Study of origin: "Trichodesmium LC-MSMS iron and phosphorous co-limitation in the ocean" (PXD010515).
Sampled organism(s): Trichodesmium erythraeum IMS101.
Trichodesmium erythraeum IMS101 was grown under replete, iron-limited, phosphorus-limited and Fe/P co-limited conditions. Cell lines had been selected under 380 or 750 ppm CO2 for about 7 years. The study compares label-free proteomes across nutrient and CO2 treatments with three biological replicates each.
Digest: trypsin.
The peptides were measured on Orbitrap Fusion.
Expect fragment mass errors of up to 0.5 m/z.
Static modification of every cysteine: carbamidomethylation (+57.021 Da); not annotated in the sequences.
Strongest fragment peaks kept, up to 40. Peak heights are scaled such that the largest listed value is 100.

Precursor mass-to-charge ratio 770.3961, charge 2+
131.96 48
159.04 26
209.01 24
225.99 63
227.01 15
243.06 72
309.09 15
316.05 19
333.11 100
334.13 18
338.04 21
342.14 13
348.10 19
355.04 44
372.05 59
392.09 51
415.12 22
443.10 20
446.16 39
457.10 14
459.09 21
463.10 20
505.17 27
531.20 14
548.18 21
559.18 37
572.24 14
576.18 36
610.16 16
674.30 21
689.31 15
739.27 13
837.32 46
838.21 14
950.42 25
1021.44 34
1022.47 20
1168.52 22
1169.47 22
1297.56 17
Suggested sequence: NQEFALYDLIWK
Estimated confidence: 99%
Modifications: none | Formula: C74H106N16O20 | Theoretical neutral mass: 1538.7769 Da | Backbone bonds with an ion: 9 of 11 | From protein: DNA topoisomerase 1 (topA, Q11AC4) | Protein's organism: Trichodesmium erythraeum | Measured neutral mass: 1538.778 Da | Residues the ladder does not order: N1-Q2, W11-K12
Ions assigned:
131.96 48 ?
159.04 26 W immonium
209.01 24 ?
225.99 63 b2-NH3
227.01 15 ?
243.06 72 b2
309.09 15 ?
316.05 19 y2-NH3
333.11 100 y2
334.13 18 ?
338.04 21 ?
342.14 13 ?
348.10 19 ?
355.04 44 b3-NH3
372.05 59 b3
392.09 51 ?
415.12 22 ?
443.10 20 ?
446.16 39 y3
457.10 14 ?
459.09 21 ?
463.10 20 ?
505.17 27 ?
531.20 14 ?
548.18 21 ?
559.18 37 y4
572.24 14 b5-H2O
576.18 36 ?
610.16 16 ?
674.30 21 y5
689.31 15 ?
739.27 13 ?
837.32 46 y6
838.21 14 y6 isotope
950.42 25 y7
1021.44 34 y8
1022.47 20 y8 isotope
1168.52 22 y9
1169.47 22 ?
1297.56 17 y10